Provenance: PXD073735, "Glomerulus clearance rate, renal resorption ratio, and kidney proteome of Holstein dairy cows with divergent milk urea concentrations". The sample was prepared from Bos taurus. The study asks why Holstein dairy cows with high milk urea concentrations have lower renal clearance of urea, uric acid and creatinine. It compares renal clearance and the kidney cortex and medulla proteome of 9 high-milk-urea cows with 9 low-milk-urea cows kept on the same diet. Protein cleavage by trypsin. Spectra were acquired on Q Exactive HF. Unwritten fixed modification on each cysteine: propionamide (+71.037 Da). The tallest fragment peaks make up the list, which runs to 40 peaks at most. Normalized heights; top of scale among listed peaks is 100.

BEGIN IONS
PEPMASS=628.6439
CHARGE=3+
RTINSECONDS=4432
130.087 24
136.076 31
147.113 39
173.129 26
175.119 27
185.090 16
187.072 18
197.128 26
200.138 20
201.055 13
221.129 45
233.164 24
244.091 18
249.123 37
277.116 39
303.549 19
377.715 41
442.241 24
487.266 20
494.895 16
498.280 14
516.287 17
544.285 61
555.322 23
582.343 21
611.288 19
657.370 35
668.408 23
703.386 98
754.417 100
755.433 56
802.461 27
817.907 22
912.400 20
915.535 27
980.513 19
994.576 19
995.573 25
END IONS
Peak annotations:
- y1, 175.119
- a2, 197.128
- y8++, 377.715
- y9-H2O++, 442.241
- y5, 487.266
- y6, 544.285
- y7, 657.370
- y8, 754.417
- b8, 912.400
Ranked matches: {"(pyro)-QLETEEQAAFPLGGASPR": "90%"}
PTMs: cyclisation to pyroglutamate on the N-terminus | Chemical formula: C82H126N22O29 | Theoretical neutral mass: 1882.9061 Da | Precursor error: +2.0 ppm | Share of listed intensity explained: 31% | Cleavages seen: 6 of 17 | Order not shown by the fragments: Q1-A8, A9-F10, G14-P17